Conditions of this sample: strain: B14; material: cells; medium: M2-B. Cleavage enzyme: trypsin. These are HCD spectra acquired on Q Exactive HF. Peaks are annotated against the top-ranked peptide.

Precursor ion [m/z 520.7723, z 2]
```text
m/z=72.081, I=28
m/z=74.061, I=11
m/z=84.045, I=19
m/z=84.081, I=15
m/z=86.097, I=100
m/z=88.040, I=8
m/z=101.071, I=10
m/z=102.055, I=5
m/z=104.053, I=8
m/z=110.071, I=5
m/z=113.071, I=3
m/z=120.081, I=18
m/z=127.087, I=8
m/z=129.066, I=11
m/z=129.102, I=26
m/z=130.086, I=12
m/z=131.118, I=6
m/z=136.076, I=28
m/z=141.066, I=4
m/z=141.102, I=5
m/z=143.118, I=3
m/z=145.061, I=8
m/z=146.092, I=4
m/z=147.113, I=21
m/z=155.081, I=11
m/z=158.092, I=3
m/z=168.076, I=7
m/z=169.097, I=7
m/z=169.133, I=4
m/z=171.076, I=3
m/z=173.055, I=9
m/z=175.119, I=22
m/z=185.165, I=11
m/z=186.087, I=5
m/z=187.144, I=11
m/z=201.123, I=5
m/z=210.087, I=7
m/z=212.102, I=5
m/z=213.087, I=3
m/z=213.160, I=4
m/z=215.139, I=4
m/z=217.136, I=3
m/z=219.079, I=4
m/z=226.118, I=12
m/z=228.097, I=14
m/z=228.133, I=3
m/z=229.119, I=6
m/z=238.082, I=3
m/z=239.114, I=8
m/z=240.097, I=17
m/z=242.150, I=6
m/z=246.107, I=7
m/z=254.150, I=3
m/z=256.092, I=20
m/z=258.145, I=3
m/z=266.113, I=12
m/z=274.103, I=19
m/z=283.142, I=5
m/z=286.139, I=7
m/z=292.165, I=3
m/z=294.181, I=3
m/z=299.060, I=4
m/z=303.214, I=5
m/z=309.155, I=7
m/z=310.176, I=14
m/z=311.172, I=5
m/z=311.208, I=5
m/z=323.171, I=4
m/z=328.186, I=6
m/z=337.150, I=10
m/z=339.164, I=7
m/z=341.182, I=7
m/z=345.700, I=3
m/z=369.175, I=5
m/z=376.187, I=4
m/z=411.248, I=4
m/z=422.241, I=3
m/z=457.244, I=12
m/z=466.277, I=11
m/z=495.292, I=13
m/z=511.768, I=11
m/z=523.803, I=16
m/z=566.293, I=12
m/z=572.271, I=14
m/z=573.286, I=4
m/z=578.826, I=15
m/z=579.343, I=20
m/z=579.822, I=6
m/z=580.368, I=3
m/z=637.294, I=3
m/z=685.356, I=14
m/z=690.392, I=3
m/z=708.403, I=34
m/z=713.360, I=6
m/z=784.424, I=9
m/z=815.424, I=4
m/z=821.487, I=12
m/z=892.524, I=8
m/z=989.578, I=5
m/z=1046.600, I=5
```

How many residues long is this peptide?
Number of residues: 8.

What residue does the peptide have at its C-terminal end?
Lysine (K)

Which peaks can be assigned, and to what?
* 86.097 = Imm-L/I
* 72.081 = Imm-V
* 136.076 = Imm-Y
* 129.102 = y(1)-H2O
* 147.113 = y(1)
* 84.045 = Imm-Q-NH3
* 120.081 = Imm-F
* 240.097 = b(2)-NH3
* 84.081 = Imm-K-NH3
* 685.356 = y(5)
* 310.176 = y(2)
* 572.271 = y(4)
* 457.244 = y(3)
* 130.086 = y(1)-NH3
* 566.293 = b(5)-H2O
* 511.768 = p-H2O²⁺
* 101.071 = a(1)
* 784.424 = y(6)
* 239.114 = b(2)-H2O
* 88.040 = Imm-D
* 339.164 = b(3)-NH3
* 713.360 = b(6)-H2O
* 328.186 = internal VLD
* 376.187 = internal LDF
* 292.165 = y(2)-H2O

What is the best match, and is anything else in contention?
QQVLDFYK
Certainty: near certain, 99%

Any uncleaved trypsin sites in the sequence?
No missed sites.

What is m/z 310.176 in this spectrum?
The annotation at m/z 310.176 is y(2), which stands for the last 2 residues (YK), charge 1+.